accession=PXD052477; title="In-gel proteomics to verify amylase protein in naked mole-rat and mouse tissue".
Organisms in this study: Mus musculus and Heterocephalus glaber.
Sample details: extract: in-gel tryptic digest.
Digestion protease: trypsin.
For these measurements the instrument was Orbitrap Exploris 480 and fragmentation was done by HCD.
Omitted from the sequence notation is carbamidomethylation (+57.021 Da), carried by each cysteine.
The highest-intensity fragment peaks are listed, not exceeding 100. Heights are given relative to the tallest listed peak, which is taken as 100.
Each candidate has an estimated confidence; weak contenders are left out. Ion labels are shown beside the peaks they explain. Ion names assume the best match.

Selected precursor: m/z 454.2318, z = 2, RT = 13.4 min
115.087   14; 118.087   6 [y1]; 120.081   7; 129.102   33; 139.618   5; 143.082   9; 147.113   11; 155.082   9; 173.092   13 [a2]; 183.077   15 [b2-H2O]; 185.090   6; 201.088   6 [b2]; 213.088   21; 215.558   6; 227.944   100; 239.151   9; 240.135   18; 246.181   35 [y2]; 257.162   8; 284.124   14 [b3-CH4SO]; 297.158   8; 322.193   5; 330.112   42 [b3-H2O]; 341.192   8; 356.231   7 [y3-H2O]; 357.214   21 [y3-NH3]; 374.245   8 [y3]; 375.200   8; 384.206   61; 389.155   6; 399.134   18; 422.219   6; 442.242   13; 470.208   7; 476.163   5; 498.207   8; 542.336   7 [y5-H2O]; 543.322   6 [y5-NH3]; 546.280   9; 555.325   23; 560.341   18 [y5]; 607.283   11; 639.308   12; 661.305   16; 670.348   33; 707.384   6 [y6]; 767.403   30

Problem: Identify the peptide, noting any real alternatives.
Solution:
1. EAM[Oxidation]SVQKV, 99%

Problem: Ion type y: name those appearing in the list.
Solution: y1, y2, y3, y5 and y6.

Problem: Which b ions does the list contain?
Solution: b2.